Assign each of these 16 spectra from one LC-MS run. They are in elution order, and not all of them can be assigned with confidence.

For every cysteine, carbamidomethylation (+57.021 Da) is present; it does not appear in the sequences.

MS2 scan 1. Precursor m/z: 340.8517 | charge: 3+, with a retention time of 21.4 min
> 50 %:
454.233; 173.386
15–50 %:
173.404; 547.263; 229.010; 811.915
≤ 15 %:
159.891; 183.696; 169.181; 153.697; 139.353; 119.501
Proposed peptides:
  LGFRPGMSR	fairly high
PTMs: none
Matched intensity: 40%
Taxon: Ferrimicrobium acidiphilum
Measured neutral mass: 1019.533 Da
Peak annotations: 454.233 [y8^2] | 547.263 [y5]

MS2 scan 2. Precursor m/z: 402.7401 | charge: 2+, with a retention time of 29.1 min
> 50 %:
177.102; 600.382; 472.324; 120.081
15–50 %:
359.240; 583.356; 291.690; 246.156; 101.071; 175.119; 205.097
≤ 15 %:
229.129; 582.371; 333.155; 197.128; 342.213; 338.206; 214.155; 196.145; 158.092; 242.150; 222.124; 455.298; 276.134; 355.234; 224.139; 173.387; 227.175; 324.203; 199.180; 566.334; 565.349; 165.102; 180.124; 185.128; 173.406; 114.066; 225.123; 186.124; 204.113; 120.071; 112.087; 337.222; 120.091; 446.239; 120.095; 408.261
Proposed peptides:
  GFQLLAR	high
PTMs: none
Matched intensity: 86%
Taxon: Ferrimicrobium acidiphilum
Measured neutral mass: 803.466 Da
Peak annotations: 177.102 [a2] | 600.382 [y5] | 472.324 [y4] | 120.081 [immonium F] | 359.240 [y3] | 583.356 [y5-17] | 246.156 [y2] | 101.071 [immonium Q] | 175.119 [y1] | 205.097 [b2] | 229.129 [y2-17] | 333.155 [b3] | 342.213 [y3-17] | 214.155 [int QL-28] | 158.092 [y1-17] | 242.150 [int QL] | 455.298 [y4-17] | 276.134 [int FQ] | 355.234 [int QLL] | 227.175 [int LL] | 199.180 [int LL-28] | 185.128 [int LA] | 112.087 [immonium R-17] | 446.239 [b4]

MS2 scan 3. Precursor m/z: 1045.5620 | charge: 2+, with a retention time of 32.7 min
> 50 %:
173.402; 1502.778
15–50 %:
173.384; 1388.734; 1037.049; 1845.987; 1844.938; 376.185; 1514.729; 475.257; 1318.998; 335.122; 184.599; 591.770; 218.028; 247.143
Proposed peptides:
  FVEVLTLEDRGELGASQVK	fairly high
PTMs: none
Matched intensity: 38%
Taxon: Ferrimicrobium acidiphilum
Measured neutral mass: 2089.109 Da
Peak annotations: 1502.778 [y14] | 1037.049 [precursor-17^2] | 1844.938 [b17] | 376.185 [b3] | 475.257 [b4] | 247.143 [b2]

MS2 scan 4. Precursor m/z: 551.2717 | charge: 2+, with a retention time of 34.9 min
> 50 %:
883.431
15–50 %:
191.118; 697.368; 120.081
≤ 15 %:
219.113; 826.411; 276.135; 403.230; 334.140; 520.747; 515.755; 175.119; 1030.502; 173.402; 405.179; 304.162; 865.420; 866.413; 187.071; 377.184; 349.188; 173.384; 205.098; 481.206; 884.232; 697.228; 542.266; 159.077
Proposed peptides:
  AFGEFFVER	high
PTMs: none
Matched intensity: 95%
Taxon: Ferrimicrobium acidiphilum
Measured neutral mass: 1100.529 Da
Peak annotations: 883.431 [y7] | 191.118 [a2] | 697.368 [y5] | 120.081 [immonium F] | 219.113 [b2] | 826.411 [y6] | 276.135 [b3] | 403.230 [y3] | 334.140 [int FGE] | 515.755 [y8^2] | 175.119 [y1] | 1030.502 [y8] | 405.179 [b4] | 304.162 [y2] | 865.420 [y7-18] | 866.413 [y7-17] | 187.071 [int GE] | 377.184 [a4] | 349.188 [y5^2] | 205.098 [int FG] | 481.206 [int FGEF] | 542.266 [precursor-18^2] | 159.077 [int GE-28]

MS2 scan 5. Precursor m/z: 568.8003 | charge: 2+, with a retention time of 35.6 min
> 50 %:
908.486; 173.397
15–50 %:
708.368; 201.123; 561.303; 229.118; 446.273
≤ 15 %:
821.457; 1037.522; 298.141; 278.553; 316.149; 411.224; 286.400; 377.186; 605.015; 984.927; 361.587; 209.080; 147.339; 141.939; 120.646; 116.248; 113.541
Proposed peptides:
  VESLFDLASR	high
PTMs: none
Matched intensity: 65%
Taxon: Ferrimicrobium acidiphilum
Measured neutral mass: 1135.586 Da
Peak annotations: 908.486 [y8] | 708.368 [y6] | 201.123 [a2] | 561.303 [y5] | 229.118 [b2] | 446.273 [y4] | 821.457 [y7] | 1037.522 [y9] | 298.141 [b3-18] | 316.149 [b3] | 411.224 [y7^2]

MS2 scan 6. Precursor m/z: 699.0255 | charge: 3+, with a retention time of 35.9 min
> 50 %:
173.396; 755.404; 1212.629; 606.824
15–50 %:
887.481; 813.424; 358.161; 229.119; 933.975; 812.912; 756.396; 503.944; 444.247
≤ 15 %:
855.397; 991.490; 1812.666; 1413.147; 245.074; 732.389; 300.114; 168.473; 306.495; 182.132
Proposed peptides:
  IDELDPSIPVVVHCAAGFR	fairly high
PTMs: only the fixed ones
Matched intensity: 53%
Taxon: Ferrimicrobium acidiphilum
Measured neutral mass: 2094.055 Da
Peak annotations: 755.404 [y14^2] | 1212.629 [y11] | 606.824 [y11^2] | 358.161 [b3] | 229.119 [b2] | 933.975 [y17^2] | 812.912 [y15^2] | 991.490 [y18^2] | 245.074 [int DE]

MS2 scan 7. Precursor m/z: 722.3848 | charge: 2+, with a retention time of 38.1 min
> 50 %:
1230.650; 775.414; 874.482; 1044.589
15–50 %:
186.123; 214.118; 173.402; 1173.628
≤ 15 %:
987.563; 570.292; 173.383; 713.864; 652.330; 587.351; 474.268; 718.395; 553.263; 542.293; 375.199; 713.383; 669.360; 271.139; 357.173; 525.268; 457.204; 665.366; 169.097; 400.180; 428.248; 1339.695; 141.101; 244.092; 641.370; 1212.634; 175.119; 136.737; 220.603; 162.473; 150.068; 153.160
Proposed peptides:
  NVGEGLVGMIVAER	high
PTMs: none
Matched intensity: 89%
Taxon: Ferrimicrobium acidiphilum
Measured neutral mass: 1442.755 Da
Peak annotations: 1230.650 [y12] | 775.414 [y7] | 874.482 [y8] | 1044.589 [y10] | 186.123 [a2] | 214.118 [b2] | 1173.628 [y11] | 987.563 [y9] | 570.292 [b6] | 713.864 [precursor-17^2] | 652.330 [b7-17] | 587.351 [y5] | 474.268 [y4] | 718.395 [y6] | 553.263 [b6-17] | 542.293 [a6] | 375.199 [y3] | 713.383 [precursor-18^2] | 669.360 [b7] | 271.139 [b3] | 457.204 [b5] | 665.366 [y13^2] | 400.180 [b4] | 244.092 [int GEG] | 1212.634 [y12-18] | 175.119 [y1]

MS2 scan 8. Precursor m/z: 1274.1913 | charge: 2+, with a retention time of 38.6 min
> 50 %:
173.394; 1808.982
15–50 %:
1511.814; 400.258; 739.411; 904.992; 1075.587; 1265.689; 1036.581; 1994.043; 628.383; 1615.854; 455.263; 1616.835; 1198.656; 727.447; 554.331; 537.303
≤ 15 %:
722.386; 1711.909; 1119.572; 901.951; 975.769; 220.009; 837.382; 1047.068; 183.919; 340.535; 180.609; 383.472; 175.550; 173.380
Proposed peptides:
  VNALGVGQPSIGQQGSDIVVDLPGVK	fairly high
PTMs: none
Matched intensity: 61%
Taxon: Ferrimicrobium acidiphilum
Measured neutral mass: 2546.368 Da
Peak annotations: 1808.982 [y18] | 1511.814 [y15] | 400.258 [y4] | 739.411 [b8] | 904.992 [y18^2] | 1075.587 [y22^2] | 1265.689 [precursor-17^2] | 1036.581 [b11] | 1994.043 [y20] | 455.263 [b5] | 1198.656 [y12] | 727.447 [y7] | 554.331 [b6] | 537.303 [b6-17] | 722.386 [b8-17] | 1711.909 [y17] | 1047.068 [y21^2]

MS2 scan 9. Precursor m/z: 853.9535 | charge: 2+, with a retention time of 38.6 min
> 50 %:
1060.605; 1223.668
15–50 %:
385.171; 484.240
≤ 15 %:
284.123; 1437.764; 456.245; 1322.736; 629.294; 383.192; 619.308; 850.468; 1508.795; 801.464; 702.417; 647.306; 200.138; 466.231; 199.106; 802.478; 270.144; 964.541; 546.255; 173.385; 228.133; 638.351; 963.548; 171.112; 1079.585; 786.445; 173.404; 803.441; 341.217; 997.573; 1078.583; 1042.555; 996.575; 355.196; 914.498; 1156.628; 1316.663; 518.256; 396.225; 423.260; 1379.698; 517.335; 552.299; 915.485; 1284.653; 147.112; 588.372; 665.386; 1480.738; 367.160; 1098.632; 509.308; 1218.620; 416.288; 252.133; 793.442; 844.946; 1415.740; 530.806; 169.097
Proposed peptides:
  TPADVYPLGQLEYLK	high
PTMs: none
Matched intensity: 73%
Taxon: Ferrimicrobium acidiphilum
Measured neutral mass: 1705.892 Da
Peak annotations: 1060.605 [y9] | 1223.668 [y10] | 385.171 [b4] | 484.240 [b5] | 284.123 [int PAD] | 1437.764 [y12] | 456.245 [a5] | 1322.736 [y11] | 629.294 [b6-18] | 383.192 [int PADV] | 619.308 [a6] | 850.468 [y7] | 1508.795 [y13] | 647.306 [b6] | 466.231 [b5-18] | 199.106 [b2] | 270.144 [b3] | 546.255 [int PADVY] | 638.351 [int PLGQLE] | 963.548 [y8] | 171.112 [a2] | 396.225 [int PLGQ] | 423.260 [y3] | 552.299 [y4] | 1284.653 [b12] | 147.112 [y1] | 665.386 [y5] | 367.160 [b4-18] | 509.308 [int PLGQL] | 252.133 [b3-18] | 793.442 [y6] | 844.946 [precursor-18^2] | 530.806 [y9^2] | 169.097 [int PA]

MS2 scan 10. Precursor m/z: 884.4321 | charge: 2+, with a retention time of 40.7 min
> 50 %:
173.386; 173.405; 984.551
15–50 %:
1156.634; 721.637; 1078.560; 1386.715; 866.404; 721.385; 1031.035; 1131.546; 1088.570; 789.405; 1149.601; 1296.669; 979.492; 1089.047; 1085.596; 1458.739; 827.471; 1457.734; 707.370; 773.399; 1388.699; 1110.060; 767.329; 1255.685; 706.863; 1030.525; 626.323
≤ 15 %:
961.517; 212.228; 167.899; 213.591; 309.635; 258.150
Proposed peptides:
  IGGDEFAVLVTGMDSTR	fairly high
PTMs: none
Matched intensity: 17%
Taxon: Ferrimicrobium acidiphilum
Measured neutral mass: 1766.850 Da
Peak annotations: 1078.560 [y10] | 866.404 [y8] | 1149.601 [y11] | 1296.669 [y12] | 979.492 [y9] | 767.329 [y7]

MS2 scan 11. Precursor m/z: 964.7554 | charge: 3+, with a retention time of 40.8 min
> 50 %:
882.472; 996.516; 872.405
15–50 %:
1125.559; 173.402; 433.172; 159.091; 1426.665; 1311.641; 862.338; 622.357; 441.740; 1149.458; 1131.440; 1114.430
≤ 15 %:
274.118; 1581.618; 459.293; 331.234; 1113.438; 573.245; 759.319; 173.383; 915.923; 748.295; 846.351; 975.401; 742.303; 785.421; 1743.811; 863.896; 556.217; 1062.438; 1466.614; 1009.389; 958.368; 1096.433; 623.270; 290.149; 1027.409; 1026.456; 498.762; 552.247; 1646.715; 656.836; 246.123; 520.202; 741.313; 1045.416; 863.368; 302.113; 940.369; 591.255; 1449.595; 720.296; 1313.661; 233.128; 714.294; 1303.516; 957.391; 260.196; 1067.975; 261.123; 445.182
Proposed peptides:
  SWGNQWSESSPGYDWENPYYQALK	high
PTMs: none
Matched intensity: 80%
Taxon: Ferrimicrobium acidiphilum
Measured neutral mass: 2891.244 Da
Peak annotations: 882.472 [y7] | 996.516 [y8] | 872.405 [y14^2] | 1125.559 [y9] | 433.172 [int PGYD] | 159.091 [immonium W] | 1426.665 [y11] | 1311.641 [y10] | 622.357 [y5] | 441.740 [y7^2] | 1149.458 [b10] | 1131.440 [b10-18] | 274.118 [b2] | 1581.618 [b14] | 459.293 [y4] | 331.234 [y3] | 573.245 [b5] | 759.319 [b6] | 915.923 [y15^2] | 748.295 [int PGYDWE] | 846.351 [b7] | 975.401 [b8] | 742.303 [b6-17] | 785.421 [y6] | 1743.811 [y14] | 863.896 [y14-17^2] | 556.217 [b5-17] | 1062.438 [b9] | 1466.614 [b13] | 958.368 [b8-17] | 498.762 [y8^2] | 552.247 [int PYYQ] | 246.123 [a2] | 741.313 [b6-18] | 1045.416 [b9-17] | 302.113 [int DW] | 233.128 [int PY-28] | 1303.516 [b12] | 957.391 [b8-18] | 260.196 [y2] | 261.123 [int PY] | 445.182 [b4]

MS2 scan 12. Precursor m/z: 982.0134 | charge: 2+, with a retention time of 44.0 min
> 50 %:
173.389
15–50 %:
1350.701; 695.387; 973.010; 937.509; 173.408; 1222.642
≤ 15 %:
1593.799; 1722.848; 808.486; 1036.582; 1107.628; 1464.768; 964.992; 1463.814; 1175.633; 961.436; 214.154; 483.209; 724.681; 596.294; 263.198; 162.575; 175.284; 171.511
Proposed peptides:
  QIEEIQDAVELPFLYR	high
PTMs: none
Matched intensity: 47%
Taxon: Ferrimicrobium acidiphilum
Measured neutral mass: 1962.012 Da
Peak annotations: 1350.701 [y11] | 695.387 [y5] | 973.010 [precursor-18^2] | 937.509 [y7] | 1222.642 [y10] | 808.486 [y6] | 1036.582 [y8] | 1107.628 [y9] | 1463.814 [y12] | 214.154 [a2] | 483.209 [b4-17] | 596.294 [b5-17]

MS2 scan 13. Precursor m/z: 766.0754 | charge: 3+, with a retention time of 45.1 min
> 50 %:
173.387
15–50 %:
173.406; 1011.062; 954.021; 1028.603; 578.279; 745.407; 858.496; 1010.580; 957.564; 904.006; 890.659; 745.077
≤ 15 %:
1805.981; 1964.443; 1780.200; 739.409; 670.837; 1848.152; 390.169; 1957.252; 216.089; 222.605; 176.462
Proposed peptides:
  M(+15.99)EITEIDHVAIAVIDLEGAIK	fairly high
PTMs: oxidation on M1
Matched intensity: 36%
Taxon: Ferrimicrobium acidiphilum
Measured neutral mass: 2295.204 Da
Peak annotations: 954.021 [y18^2] | 1028.603 [y10] | 578.279 [b10^2] | 745.407 [y7] | 858.496 [y8] | 1010.580 [y19^2] | 957.564 [y9] | 1805.981 [y17] | 390.169 [b3]

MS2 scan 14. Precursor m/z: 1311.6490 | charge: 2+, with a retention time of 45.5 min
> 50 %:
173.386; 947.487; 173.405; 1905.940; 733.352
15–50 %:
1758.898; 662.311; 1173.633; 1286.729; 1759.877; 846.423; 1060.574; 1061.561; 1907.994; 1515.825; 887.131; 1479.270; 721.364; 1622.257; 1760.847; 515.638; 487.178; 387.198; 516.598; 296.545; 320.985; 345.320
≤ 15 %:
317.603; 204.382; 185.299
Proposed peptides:
  NTDSSIVFNENDLLITLASSTPDR	fairly high
PTMs: none
Matched intensity: 51%
Taxon: Ferrimicrobium acidiphilum
Measured neutral mass: 2621.283 Da
Peak annotations: 947.487 [y9] | 1905.940 [y17] | 733.352 [y7] | 1758.898 [y16] | 662.311 [y6] | 1173.633 [y11] | 1286.729 [y12] | 846.423 [y8] | 1060.574 [y10] | 1515.825 [y14] | 487.178 [b5-18] | 387.198 [y3]

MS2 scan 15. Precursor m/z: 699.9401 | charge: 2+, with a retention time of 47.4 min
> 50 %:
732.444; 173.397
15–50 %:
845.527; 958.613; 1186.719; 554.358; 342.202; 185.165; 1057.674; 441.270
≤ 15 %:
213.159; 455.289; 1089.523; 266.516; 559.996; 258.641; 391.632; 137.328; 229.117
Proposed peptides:
  LVEVLIPFLVTR	fairly high
PTMs: none
Matched intensity: 78%
Taxon: Ferrimicrobium acidiphilum
Measured neutral mass: 1397.866 Da
Peak annotations: 732.444 [y6] | 845.527 [y7] | 958.613 [y8] | 1186.719 [y10] | 554.358 [b5] | 342.202 [b3] | 185.165 [a2] | 1057.674 [y9] | 441.270 [b4] | 213.159 [b2] | 455.289 [int EVLI] | 229.117 [int VE]

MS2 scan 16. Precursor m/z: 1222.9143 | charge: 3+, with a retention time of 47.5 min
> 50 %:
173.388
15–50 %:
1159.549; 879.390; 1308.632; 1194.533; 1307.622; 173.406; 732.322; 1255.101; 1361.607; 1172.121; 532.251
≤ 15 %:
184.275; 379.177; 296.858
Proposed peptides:
  LLLSDSTNADEPGSSNSESSVGLVLSEVFAENQDR	low
Measured neutral mass: 3665.721 Da
Peak annotations: 1159.549 [b11] | 879.390 [y7] | 1308.632 [y11 M+1] | 1194.533 [y10] | 1307.622 [y11] | 732.322 [y6] | 532.251 [y4]

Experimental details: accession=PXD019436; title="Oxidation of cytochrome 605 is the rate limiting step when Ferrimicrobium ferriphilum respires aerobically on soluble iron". Source organism: Ferrimicrobium acidiphilum DSM 19497. Recorded for this sample: run type: fraction series; strain: DSM 19497; material: cells; fraction: basic reverse phase fraction 11. The sample was digested using trypsin. Precursors were fragmented using HCD; instrument: Orbitrap Fusion.